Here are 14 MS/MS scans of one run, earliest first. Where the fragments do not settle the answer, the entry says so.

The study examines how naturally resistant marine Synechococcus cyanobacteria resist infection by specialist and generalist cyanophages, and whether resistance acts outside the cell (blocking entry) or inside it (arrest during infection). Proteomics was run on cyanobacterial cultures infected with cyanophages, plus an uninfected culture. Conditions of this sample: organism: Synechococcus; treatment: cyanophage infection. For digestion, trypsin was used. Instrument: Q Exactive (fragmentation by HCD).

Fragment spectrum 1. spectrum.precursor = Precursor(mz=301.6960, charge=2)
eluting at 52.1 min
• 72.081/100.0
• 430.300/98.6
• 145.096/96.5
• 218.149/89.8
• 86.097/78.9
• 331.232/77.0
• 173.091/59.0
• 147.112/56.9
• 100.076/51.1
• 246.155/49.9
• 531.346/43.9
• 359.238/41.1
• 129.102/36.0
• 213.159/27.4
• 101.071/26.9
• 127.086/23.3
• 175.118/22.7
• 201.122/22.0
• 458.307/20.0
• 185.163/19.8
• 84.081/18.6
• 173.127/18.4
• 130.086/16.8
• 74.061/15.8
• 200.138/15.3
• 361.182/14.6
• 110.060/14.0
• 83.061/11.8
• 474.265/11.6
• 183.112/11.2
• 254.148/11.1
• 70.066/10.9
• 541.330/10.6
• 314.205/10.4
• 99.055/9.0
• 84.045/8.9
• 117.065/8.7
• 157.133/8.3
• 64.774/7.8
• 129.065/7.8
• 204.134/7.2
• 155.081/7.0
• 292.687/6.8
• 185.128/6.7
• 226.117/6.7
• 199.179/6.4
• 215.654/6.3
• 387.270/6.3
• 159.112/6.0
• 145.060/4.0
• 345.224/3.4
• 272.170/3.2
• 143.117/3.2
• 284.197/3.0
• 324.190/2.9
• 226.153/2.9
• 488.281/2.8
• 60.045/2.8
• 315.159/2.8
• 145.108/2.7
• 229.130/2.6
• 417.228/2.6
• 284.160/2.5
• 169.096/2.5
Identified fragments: none made
Likeliest peptide: not identified
Measured neutral mass: 601.377 Da

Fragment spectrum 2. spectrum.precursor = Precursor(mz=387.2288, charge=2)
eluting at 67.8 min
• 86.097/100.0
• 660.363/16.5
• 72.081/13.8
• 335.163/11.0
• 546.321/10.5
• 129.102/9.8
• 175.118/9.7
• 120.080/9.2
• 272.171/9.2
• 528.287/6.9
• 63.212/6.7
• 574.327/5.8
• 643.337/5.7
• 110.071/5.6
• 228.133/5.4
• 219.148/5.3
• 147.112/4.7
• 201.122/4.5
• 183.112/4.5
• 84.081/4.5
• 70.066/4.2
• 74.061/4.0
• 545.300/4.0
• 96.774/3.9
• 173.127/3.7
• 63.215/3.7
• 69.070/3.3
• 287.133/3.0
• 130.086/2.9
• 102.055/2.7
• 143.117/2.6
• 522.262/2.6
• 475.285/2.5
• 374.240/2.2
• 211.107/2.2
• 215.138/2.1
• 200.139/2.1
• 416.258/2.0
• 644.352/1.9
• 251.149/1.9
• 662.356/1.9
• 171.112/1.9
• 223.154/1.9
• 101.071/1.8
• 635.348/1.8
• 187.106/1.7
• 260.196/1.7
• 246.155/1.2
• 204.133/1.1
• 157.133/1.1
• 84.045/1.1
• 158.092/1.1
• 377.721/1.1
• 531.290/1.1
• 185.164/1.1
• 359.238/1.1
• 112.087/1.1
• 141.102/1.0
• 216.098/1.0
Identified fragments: 74.06 is T immonium; 84.08 is K-NH3 immonium; 86.10 is L/I immonium; 129.10 is y_1-H2O; 130.09 is y_1-NH3; 147.11 is y_1; 200.14 is a_2; 211.11 is b_2-NH3; 216.10 is internal-TN; 228.13 is b_2; 260.20 is y_2; 287.13 is internal-NAT; 374.24 is y_3; 475.29 is y_4; 546.32 is y_5; 643.34 is y_6-NH3; 660.36 is y_6
Likeliest peptide: INATNLK (95%)
Elemental formula: C33H60N10O11 | Measured neutral mass: 772.443 Da

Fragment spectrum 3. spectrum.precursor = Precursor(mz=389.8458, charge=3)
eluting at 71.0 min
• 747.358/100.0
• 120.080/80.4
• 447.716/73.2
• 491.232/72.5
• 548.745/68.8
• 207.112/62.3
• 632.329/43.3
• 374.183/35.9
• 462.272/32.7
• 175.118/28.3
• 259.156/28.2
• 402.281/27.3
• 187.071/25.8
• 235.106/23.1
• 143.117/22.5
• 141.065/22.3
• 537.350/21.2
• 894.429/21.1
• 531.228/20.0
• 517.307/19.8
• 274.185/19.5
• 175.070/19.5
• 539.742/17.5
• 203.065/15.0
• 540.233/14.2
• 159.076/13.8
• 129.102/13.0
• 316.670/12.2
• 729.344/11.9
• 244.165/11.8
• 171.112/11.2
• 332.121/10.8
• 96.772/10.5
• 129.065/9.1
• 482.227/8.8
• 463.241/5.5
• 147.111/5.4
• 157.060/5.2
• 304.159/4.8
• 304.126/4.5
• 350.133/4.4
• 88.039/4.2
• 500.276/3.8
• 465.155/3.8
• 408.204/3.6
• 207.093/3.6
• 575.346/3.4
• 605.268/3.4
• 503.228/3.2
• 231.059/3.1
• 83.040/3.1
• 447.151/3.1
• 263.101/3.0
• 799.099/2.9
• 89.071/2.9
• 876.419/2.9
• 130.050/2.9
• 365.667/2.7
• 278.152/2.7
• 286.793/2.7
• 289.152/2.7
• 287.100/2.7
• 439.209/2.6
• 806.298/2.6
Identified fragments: none made
Likeliest peptide: none found
Measured neutral mass: 1166.516 Da

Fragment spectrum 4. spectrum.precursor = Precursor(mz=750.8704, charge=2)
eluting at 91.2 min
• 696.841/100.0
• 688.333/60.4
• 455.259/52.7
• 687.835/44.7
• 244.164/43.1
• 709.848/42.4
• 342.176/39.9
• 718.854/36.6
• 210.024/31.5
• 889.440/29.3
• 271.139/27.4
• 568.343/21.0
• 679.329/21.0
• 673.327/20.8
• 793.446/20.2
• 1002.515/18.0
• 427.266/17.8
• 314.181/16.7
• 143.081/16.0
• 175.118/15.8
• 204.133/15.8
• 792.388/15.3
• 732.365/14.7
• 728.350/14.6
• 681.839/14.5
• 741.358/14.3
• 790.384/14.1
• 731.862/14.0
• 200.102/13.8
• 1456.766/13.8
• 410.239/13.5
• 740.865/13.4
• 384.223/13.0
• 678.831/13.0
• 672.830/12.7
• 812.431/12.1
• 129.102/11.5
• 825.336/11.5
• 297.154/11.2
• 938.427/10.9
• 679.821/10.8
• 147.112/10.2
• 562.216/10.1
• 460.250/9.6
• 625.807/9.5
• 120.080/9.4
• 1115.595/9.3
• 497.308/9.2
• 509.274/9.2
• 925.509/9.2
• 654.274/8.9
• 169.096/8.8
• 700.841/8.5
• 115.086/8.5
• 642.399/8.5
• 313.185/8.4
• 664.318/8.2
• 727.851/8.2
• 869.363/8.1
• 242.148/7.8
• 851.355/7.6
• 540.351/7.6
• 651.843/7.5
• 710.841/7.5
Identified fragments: none made
Likeliest peptide: none found
Measured neutral mass: 1499.726 Da

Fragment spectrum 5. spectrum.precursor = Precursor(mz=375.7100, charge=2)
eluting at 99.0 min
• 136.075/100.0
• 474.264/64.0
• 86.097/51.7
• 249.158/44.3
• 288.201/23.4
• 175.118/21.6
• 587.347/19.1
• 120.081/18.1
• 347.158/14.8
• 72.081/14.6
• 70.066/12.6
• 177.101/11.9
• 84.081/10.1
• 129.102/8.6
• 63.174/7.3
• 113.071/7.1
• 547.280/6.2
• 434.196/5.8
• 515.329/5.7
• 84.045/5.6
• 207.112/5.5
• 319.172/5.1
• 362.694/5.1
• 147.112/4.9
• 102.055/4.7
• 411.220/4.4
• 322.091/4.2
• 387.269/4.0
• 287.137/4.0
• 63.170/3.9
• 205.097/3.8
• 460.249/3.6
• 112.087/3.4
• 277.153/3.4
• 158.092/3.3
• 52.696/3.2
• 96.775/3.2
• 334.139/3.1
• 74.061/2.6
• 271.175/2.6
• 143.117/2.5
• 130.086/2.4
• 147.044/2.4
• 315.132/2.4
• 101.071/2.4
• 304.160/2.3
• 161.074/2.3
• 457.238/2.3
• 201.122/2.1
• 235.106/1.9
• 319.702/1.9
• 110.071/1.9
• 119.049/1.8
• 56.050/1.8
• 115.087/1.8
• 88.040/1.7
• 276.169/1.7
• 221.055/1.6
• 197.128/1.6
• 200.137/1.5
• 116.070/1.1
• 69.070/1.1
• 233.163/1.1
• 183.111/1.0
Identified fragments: none made
Likeliest peptide: no reliable match
Measured neutral mass: 749.405 Da

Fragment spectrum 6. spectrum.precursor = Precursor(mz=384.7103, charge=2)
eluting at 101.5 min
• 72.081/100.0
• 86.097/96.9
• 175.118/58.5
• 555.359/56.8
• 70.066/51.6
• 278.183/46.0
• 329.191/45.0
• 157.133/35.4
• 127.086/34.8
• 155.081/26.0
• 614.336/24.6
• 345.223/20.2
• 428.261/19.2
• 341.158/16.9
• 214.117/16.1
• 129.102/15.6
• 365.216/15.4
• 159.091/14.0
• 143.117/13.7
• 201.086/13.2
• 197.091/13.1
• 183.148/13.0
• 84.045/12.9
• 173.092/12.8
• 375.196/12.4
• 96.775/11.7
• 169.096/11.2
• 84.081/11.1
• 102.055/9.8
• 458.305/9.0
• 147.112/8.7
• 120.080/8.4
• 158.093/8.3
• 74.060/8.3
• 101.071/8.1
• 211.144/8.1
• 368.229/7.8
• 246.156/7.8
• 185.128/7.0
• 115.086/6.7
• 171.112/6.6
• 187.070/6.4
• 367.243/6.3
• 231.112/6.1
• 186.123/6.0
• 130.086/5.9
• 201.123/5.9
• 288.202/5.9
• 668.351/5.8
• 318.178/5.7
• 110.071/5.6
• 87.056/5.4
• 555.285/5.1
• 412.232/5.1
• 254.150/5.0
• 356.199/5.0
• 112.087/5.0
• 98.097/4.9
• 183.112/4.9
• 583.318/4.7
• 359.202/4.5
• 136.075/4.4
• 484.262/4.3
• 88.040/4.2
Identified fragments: 70.07 is P immonium; 72.08 is V immonium; 112.09 is R-NH3 immonium; 127.09 is a_2; 155.08 is b_2; 158.09 is y_1-NH3; 159.09 is W immonium; 175.12 is y_1; 254.15 is internal-VPG; 329.19 is y_3; 341.16 is b_3; 356.20 is y_6^2; 428.26 is y_4; 614.34 is y_5
Likeliest peptide: GPWVPGR (70%)
Measured neutral mass: 767.406 Da

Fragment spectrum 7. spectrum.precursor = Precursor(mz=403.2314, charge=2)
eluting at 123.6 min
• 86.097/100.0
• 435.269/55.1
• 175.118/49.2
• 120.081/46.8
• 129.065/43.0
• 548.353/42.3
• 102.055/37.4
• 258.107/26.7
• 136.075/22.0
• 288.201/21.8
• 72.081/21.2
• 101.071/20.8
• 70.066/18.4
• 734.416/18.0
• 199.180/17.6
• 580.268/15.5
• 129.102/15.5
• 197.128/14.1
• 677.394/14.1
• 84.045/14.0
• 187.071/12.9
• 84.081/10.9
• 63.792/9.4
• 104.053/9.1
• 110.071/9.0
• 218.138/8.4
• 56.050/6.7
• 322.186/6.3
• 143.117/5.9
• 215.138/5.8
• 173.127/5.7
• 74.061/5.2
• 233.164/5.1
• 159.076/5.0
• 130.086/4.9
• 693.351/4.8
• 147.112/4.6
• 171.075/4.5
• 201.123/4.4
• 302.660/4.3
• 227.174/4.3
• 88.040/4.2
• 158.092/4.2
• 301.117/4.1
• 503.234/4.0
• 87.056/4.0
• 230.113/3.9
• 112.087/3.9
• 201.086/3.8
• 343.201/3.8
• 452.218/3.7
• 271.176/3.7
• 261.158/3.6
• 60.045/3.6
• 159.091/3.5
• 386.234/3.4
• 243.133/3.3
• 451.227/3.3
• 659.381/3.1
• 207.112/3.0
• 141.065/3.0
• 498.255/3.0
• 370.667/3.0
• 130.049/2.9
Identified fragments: none made
Likeliest peptide: unknown
Measured neutral mass: 804.448 Da

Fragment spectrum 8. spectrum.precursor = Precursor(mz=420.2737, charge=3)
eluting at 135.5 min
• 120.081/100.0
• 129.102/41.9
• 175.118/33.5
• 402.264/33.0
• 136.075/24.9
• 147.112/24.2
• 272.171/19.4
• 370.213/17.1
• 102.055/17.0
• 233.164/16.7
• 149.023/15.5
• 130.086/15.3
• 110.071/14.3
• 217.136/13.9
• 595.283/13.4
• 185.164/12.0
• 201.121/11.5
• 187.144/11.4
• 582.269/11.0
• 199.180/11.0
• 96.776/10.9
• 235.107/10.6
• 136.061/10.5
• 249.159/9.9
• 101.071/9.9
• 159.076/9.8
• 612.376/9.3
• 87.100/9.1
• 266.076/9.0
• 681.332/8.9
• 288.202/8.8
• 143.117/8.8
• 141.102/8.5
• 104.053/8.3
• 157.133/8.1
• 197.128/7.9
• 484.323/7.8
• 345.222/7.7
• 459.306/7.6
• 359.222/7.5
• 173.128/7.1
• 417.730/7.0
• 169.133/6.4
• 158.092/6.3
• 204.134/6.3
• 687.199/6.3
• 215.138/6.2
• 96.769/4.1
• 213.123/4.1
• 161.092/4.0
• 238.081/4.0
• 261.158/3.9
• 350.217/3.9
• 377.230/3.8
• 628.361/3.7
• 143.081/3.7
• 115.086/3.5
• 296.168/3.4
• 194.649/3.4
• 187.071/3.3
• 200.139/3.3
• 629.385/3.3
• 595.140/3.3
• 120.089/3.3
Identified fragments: none made
Likeliest peptide: no confident match
Measured neutral mass: 1257.799 Da

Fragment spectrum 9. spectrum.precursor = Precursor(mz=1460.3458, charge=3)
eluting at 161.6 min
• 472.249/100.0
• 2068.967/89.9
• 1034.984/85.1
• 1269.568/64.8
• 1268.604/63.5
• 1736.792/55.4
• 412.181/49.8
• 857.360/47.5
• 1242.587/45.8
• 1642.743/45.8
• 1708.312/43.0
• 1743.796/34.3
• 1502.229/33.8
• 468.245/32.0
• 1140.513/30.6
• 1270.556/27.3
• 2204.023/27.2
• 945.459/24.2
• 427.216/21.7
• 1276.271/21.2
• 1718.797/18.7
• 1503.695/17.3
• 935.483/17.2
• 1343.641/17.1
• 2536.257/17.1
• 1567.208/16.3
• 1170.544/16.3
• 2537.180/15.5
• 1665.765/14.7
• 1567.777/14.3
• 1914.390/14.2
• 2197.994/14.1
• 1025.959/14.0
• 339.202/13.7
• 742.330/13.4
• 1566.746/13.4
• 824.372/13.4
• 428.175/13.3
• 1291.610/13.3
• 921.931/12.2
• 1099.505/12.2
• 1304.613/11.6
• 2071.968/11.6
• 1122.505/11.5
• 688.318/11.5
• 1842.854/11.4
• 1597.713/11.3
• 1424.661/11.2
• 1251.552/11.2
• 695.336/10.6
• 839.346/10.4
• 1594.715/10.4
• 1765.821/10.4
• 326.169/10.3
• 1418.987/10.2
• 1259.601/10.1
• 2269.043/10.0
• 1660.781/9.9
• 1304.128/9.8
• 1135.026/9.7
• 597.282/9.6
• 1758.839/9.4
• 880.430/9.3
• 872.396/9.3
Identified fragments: none made
Likeliest peptide: no reliable match
Measured neutral mass: 4378.016 Da

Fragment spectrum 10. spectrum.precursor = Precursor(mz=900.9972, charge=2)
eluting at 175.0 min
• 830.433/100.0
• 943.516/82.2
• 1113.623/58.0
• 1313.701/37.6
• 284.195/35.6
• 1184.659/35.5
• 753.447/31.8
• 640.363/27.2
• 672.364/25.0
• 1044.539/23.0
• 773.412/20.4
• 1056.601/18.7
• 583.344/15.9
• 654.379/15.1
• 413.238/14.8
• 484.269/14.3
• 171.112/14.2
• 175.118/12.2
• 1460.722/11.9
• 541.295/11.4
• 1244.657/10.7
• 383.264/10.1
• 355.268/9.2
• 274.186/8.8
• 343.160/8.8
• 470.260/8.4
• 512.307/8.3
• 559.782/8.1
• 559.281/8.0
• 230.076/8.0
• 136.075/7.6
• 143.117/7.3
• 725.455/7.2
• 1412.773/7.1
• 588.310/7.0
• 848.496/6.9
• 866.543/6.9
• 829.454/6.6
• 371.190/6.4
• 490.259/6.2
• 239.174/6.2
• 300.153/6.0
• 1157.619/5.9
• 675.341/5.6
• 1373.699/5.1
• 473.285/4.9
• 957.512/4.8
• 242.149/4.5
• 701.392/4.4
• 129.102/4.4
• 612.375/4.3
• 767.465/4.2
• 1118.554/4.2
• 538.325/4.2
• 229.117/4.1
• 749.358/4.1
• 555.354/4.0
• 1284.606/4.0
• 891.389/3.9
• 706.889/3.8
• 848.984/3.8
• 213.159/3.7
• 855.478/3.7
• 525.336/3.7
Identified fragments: none made
Likeliest peptide: no peptide assigned
Measured neutral mass: 1799.980 Da
Part of the spectrum fits: NDISESISQQIDAQVR/2 at m/z 901.95, with 175.12 is y_1; 230.08 is b_2; 274.19 is y_2; 343.16 is b_3; 473.29 is y_4; 588.31 is y_5; 701.39 is y_6; 829.45 is y_7; 957.51 is y_8; 1044.54 is y_9; 1244.66 is y_11; 1373.70 is y_12

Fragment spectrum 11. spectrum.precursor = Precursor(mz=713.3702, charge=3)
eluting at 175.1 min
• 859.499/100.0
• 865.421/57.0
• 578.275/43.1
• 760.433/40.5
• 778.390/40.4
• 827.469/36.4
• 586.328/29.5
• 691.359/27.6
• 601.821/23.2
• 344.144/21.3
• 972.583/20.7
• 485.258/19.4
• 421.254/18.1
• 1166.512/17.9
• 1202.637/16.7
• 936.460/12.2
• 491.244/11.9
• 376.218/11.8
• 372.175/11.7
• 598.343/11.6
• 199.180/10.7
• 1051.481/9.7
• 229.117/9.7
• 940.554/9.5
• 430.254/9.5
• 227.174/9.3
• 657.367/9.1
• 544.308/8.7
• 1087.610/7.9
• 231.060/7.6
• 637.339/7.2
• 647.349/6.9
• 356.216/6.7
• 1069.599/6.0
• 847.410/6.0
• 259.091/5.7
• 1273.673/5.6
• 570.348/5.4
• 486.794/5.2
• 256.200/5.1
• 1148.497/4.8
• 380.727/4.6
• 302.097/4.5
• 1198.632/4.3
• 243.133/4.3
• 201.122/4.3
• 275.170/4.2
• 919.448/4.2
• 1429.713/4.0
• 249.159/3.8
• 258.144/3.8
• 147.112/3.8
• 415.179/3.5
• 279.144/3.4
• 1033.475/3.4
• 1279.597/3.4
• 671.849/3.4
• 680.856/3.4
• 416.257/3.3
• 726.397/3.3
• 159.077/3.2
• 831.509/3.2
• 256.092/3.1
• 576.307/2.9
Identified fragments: none made
Likeliest peptide: no peptide assigned
Measured neutral mass: 2137.089 Da

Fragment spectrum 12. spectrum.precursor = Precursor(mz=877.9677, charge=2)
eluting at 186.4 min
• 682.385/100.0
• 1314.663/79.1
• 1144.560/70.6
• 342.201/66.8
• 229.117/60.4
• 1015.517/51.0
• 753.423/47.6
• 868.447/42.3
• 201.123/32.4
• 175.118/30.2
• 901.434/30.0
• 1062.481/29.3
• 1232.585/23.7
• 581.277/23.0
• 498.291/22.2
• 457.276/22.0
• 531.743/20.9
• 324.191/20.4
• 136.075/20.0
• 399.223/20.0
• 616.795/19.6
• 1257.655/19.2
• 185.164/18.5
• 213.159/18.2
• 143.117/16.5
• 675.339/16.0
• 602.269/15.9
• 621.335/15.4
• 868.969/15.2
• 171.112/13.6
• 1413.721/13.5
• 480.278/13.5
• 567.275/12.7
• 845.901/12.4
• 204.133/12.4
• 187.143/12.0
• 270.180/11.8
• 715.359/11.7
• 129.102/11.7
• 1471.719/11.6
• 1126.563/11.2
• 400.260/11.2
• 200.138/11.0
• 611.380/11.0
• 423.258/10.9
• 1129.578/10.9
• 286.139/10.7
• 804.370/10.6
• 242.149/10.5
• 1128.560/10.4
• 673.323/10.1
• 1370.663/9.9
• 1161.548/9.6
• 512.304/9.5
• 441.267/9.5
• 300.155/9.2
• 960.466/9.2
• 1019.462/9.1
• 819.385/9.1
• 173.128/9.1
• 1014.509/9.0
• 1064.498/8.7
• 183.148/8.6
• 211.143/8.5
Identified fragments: none made
Likeliest peptide: unknown
Measured neutral mass: 1753.921 Da

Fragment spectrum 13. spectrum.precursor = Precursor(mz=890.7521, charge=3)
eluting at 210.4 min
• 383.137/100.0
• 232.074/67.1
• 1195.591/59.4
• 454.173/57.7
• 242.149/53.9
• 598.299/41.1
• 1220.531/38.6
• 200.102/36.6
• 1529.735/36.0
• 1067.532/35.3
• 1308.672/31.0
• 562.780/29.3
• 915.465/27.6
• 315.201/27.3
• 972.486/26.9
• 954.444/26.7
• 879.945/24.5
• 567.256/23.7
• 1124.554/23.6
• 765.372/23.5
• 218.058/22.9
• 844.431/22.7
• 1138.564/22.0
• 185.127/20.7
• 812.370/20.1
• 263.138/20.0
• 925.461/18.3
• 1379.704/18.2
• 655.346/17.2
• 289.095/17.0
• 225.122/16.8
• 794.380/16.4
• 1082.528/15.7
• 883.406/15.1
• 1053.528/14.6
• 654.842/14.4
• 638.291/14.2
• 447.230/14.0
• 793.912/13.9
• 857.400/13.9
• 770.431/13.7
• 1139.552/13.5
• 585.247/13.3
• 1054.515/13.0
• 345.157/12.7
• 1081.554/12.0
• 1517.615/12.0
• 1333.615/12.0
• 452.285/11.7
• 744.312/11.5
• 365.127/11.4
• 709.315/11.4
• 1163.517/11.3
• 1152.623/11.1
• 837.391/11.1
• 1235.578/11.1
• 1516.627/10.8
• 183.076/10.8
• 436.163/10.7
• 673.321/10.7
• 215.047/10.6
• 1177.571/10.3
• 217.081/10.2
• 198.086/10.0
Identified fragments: none made
Likeliest peptide: no reliable match
Measured neutral mass: 2669.234 Da

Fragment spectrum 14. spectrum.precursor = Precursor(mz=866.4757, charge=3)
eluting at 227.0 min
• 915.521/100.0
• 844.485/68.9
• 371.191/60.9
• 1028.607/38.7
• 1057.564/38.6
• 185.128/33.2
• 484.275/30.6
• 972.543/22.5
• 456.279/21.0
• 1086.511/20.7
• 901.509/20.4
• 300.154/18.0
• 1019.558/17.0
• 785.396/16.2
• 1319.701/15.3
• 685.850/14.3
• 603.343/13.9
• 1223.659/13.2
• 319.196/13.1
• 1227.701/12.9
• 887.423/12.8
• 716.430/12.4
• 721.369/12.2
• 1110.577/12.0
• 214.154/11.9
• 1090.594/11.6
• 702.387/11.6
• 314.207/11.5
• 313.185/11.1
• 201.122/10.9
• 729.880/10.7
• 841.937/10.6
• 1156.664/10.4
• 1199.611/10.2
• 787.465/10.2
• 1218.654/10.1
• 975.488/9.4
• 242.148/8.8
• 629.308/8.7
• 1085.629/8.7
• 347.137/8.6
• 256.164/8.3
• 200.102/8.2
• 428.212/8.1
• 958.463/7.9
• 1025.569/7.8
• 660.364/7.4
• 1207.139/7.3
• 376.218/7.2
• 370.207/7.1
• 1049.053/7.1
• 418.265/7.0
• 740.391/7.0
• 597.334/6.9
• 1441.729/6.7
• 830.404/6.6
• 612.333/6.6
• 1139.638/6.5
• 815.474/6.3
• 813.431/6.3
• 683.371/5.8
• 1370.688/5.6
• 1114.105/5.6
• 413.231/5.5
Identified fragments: none made
Likeliest peptide: no peptide assigned
Measured neutral mass: 2596.405 Da